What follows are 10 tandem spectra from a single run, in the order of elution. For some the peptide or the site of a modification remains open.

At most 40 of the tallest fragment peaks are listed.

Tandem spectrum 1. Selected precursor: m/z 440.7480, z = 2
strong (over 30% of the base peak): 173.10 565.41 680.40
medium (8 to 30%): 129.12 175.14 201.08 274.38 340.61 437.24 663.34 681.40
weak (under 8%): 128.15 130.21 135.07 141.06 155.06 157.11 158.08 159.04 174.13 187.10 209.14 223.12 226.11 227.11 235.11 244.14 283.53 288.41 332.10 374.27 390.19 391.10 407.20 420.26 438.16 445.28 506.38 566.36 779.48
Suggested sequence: TVDKYVR
Estimated confidence: firm
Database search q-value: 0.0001
Annotation: 157.11 [y1-H2O] | 173.10 [a2] | 175.14 [y1] | 201.08 [b2] | 274.38 [y2 or y4-H2O 2+] | 340.61 [y5 2+] | 420.26 [y3-NH3] | 437.24 [y3] | 438.16 [y3 M+1] | 565.41 [y4] | 566.36 [y4 M+1] | 663.34 [y5-NH3] | 680.40 [y5] | 681.40 [y5 M+1] | 779.48 [y6]

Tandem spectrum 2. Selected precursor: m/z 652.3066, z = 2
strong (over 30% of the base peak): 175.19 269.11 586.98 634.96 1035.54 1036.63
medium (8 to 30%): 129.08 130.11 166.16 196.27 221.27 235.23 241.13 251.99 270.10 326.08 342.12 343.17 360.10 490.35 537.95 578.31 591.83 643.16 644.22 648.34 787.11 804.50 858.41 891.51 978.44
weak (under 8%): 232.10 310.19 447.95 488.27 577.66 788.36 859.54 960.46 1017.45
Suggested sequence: MHGSSGVASLSDR
Estimated confidence: firm
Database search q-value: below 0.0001
Annotation: 175.19 [y1] | 241.13 [a2] | 269.11 [b2] | 326.08 [b3] | 360.10 [y3-NH3] | 490.35 [y4] | 586.98 [y12 2+] | 643.16 [parent-H2O 2+] | 648.34 [y6] | 804.50 [y8] | 891.51 [y9] | 960.46 [y10-H2O] | 978.44 [y10] | 1017.45 [y11-H2O] | 1035.54 [y11] | 1036.63 [y11 M+1]

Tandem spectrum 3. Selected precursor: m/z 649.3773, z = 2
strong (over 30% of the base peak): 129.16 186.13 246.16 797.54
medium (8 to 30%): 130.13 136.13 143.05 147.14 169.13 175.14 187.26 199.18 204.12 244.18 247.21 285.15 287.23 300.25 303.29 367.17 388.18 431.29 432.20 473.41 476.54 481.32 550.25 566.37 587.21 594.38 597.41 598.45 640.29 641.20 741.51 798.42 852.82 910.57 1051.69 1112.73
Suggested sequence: GKSDIPIGVNIGK
Estimated confidence: firm
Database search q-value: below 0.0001
Annotation: 129.16 [y1-H2O] | 147.14 [y1] | 169.13 [b2-NH3] | 186.13 [b2] | 204.12 [y2] | 388.18 [b4] | 431.29 [y4] | 587.21 [y6] | 640.29 [parent-H2O 2+] | 797.54 [y8] | 798.42 [y8 M+1] | 910.57 [y9] | 1112.73 [y11]

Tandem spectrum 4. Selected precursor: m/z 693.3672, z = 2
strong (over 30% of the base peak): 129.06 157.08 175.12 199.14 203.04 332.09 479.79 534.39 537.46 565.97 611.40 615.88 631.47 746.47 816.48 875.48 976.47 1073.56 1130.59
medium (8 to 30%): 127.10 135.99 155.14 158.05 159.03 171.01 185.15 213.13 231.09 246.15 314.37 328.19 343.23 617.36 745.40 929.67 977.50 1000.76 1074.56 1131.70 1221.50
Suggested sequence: VGVGPTEDTEILR
Estimated confidence: firm
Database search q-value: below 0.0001
Annotation: 129.06 [a2] | 157.08 [b2] | 175.12 [y1] | 537.46 [y9 2+] | 565.97 [y10 2+] | 631.47 [y5] | 746.47 [y6] | 875.48 [y7] | 976.47 [y8] | 977.50 [y8 M+1] | 1073.56 [y9] | 1074.56 [y9 M+1] | 1130.59 [y10] | 1131.70 [y10 M+1]

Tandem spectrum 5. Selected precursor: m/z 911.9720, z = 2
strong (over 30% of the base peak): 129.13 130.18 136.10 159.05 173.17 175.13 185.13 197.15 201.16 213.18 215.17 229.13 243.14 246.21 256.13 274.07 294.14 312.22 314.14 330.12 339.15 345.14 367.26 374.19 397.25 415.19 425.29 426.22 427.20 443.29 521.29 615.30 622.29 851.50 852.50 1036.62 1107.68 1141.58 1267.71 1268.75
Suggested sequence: EISILC[Carbamidomethyl]ANAGTATFGAVK
Estimated confidence: firm
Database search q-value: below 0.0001
Annotation: 129.13 [y1-H2O] | 215.17 [a2] | 243.14 [b2] | 246.21 [y2] | 312.22 [b3-H2O] | 330.12 [b3] | 374.19 [y4] | 425.29 [b4-H2O] | 443.29 [b4] | 521.29 [y5] | 622.29 [y6] | 851.50 [y9] | 1036.62 [y11] | 1107.68 [y12] | 1267.71 [y13] | 1268.75 [y13 M+1]

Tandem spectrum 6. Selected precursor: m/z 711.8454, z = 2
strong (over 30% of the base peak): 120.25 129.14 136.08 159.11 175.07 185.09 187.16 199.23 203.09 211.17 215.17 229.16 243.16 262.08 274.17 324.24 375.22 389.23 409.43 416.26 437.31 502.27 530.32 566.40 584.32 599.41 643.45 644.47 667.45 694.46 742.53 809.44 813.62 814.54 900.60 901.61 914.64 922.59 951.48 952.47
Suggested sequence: TLAWSAAWEMTR
Estimated confidence: good
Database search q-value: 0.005
Annotation: 159.11 [W immonium] | 175.07 [y1] | 187.16 [a2] | 215.17 [b2] | 951.48 [y8] | 952.47 [y8 M+1]

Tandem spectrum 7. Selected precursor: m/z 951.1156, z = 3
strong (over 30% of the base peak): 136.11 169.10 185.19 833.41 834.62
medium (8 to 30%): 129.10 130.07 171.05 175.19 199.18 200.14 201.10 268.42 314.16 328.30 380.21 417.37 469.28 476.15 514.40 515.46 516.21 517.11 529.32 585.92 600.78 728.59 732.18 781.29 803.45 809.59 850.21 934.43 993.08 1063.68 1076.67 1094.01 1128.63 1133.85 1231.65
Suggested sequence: SEPAPTYLYGYGGFQSAQTPGYGGGIGR
Estimated confidence: tentative
Annotation: 136.11 [Y immonium] | 175.19 [y1] | 199.18 [b2-H2O] | 314.16 [b3] | 417.37 [y9 2+] | 516.21 [y6] | 833.41 [y9] | 934.43 [y10]

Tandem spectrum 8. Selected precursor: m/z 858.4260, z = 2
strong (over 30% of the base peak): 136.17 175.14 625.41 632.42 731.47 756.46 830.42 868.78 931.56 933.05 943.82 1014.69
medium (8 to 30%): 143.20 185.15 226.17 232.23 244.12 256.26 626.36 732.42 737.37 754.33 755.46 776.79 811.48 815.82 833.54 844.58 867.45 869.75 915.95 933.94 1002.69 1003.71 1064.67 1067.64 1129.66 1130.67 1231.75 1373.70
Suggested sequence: GSVVDEDALVEALADGR
Estimated confidence: firm
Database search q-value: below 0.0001
Annotation: 175.14 [y1] | 226.17 [b3-H2O] | 232.23 [y2] | 244.12 [b3] | 731.47 [y7] | 732.42 [y7 M+1] | 830.42 [y8] | 943.82 [y9] | 1014.69 [y10] | 1129.66 [y11] | 1130.67 [y11 M+1] | 1373.70 [y13]

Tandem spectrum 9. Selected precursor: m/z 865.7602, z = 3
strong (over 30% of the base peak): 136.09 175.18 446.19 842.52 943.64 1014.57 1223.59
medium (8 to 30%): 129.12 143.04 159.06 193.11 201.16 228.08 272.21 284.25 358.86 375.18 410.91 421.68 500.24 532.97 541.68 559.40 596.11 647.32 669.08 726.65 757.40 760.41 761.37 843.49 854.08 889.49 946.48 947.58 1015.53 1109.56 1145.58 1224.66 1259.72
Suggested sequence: IRDDFIEGYNLNMATPWIAAER
Estimated confidence: firm
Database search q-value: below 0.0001
Annotation: 136.09 [Y immonium] | 159.06 [W immonium] | 175.18 [y1] | 193.11 [b3 2+] | 375.18 [y3] | 421.68 [y7 2+] | 446.19 [y4] | 500.24 [b4] | 559.40 [y5] | 647.32 [b5] | 669.08 [b11 2+] | 760.41 [b6] | 761.37 [b6 M+1] | 842.52 [y7] | 843.49 [y7 M+1] | 854.08 [y15 2+] | 889.49 [b7] | 943.64 [y8] | 946.48 [b8] | 947.58 [b8 M+1] | 1014.57 [y9] | 1015.53 [y9 M+1] | 1109.56 [b9] | 1145.58 [y10] | 1223.59 [b10] | 1224.66 [b10 M+1] | 1259.72 [y11]

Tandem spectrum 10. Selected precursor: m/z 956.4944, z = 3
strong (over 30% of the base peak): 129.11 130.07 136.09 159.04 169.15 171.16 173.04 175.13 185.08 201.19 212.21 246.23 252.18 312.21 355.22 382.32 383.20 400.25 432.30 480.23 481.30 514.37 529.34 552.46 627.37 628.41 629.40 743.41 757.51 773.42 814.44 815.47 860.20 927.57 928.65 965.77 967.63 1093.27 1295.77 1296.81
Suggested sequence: GATVAVGGVAPGGPGNFYPATVLADVPADAR
Estimated confidence: good
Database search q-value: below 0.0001
Annotation: 129.11 [b2] | 136.09 [Y immonium] | 175.13 [y1] | 212.21 [b3-H2O] | 246.23 [y2] | 382.32 [b5-H2O] | 400.25 [b5] | 432.30 [y4] | 481.30 [b6-H2O] | 529.34 [y5] | 628.41 [y6] | 629.40 [y6 M+1] | 743.41 [y7] | 814.44 [y8] | 815.47 [y8 M+1] | 927.57 [y9] | 928.65 [y9 M+1] | 1295.77 [y13] | 1296.81 [y13 M+1]

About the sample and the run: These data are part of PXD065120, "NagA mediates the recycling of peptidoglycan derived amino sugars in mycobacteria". The sample under study is from Mycolicibacterium smegmatis. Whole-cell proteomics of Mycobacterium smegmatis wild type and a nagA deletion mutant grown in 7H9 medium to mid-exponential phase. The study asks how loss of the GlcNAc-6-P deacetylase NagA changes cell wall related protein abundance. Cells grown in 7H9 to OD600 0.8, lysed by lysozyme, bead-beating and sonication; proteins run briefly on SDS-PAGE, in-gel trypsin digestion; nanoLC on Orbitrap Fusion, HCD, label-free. Conditions of this sample: material: whole cells; medium: Middlebrook 7H9; time: mid-exponential phase (OD600 0.8); genotype: wild type. Proteins were subjected to digestion with trypsin. Source instrument: Orbitrap Fusion. Low-resolution MS/MS; allow 0.5 m/z on fragment masses.